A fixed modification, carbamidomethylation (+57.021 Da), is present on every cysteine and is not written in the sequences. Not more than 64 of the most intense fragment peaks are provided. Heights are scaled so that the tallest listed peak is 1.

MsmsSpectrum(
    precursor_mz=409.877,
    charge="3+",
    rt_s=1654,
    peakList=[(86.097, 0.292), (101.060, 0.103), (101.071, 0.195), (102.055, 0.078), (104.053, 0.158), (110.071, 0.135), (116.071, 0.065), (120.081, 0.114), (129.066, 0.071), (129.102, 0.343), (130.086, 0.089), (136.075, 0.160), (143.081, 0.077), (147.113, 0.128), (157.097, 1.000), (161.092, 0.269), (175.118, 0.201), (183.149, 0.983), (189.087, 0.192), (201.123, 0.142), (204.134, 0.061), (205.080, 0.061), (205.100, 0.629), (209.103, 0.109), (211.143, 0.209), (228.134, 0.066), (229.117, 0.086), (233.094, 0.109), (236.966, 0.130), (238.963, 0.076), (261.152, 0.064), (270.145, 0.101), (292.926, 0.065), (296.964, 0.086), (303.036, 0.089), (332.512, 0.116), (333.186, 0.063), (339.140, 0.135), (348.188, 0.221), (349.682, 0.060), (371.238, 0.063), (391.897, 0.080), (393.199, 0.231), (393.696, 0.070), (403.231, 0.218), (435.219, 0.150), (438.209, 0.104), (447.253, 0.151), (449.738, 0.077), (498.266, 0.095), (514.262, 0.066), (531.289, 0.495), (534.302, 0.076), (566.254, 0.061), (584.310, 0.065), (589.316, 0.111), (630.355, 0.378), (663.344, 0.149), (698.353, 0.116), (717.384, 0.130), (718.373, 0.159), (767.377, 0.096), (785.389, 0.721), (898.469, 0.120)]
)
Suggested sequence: TMPISGGHVGGSK (prob. 99%)
Chemical formula: C51H86N16O17S
Explained intensity: 36%
Bonds covered: 8 of 12
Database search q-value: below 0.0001
Identified fragments: 147.113 -> y1, 348.188 -> y4, 447.253 -> y5, 584.310 -> y6, 698.353 -> y8, 349.682 -> y8 2+, 785.389 -> y9, 393.199 -> y9 2+, 898.469 -> y10, 449.738 -> y10 2+, 498.266 -> y11 2+, 332.512 -> y11 3+, 233.094 -> b2, 129.102 -> y1-H2O, 130.086 -> y1-NH3, 767.377 -> y9-H2O, 205.100 -> a2, 339.140 -> int. SGGH, 86.097 -> imm. L/I, 104.053 -> imm. M, 110.071 -> imm. H

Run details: Origin (species): Bacillus atrophaeus ATCC 9372. Sample details: strain: ATCC 9372; material: spores; extract: SDS-PAGE single band, trypsin digest. Peptides were generated by digestion with trypsin. The data come from Q Exactive HF.